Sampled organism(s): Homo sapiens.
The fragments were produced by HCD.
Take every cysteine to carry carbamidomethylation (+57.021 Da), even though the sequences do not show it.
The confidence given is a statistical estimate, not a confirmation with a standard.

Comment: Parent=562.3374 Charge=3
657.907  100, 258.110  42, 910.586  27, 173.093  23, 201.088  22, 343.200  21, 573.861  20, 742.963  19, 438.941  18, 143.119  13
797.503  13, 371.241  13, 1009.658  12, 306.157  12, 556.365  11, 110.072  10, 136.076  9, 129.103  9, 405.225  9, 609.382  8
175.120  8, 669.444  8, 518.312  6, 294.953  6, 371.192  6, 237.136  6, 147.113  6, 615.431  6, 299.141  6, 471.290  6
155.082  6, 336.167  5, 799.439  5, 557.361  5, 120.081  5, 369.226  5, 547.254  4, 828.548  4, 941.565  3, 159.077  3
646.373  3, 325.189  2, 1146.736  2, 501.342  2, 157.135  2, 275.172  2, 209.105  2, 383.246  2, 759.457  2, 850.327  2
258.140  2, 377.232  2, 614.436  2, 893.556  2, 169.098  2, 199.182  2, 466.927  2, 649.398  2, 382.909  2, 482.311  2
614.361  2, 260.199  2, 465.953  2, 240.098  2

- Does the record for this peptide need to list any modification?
  No, none to report.

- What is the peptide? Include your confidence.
  #1 AEGIPAHVIQLGKPVR	secure, 99%

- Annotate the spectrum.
  imm. H 110.072
int(PA) 169.098
a2 173.093
y1 175.120
b2 201.088
int(AH) 209.105
int(HV) 237.136
b3-H2O 240.098
b3 258.110
int(PAH) 306.157
a4 343.200
b4 371.192
y3 371.241
int(PAHV) 405.225
y4-NH3 482.311
int(PAHVI) 518.312
y5 556.365
y10^2 573.861
y11^2 609.382
int(PAHVIQ) 646.373
y12-NH3^2 649.398
y12^2 657.907
y6 669.444
y14^2 742.963
y7 797.503
y8-NH3 893.556
y8 910.586
y9 1009.658